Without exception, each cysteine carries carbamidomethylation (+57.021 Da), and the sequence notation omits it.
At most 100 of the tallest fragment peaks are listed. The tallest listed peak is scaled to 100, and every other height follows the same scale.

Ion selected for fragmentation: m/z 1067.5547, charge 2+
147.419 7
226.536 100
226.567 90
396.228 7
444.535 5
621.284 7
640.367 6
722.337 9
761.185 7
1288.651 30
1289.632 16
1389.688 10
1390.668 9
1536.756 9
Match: GVVSALAFTPDGALLTAGDSSGK [possible, 60%] / none of these [possible, 40%]
Peak annotations:
396.23 → b5-H2O
621.28 → y7
722.34 → y8
1288.65 → y14
1389.69 → y15
1536.76 → y16

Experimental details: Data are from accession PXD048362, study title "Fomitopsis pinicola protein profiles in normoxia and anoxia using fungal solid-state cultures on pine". The sample is from Fomitopsis pinicola. Digestion: trypsin. These spectra were measured on Orbitrap Exploris 480.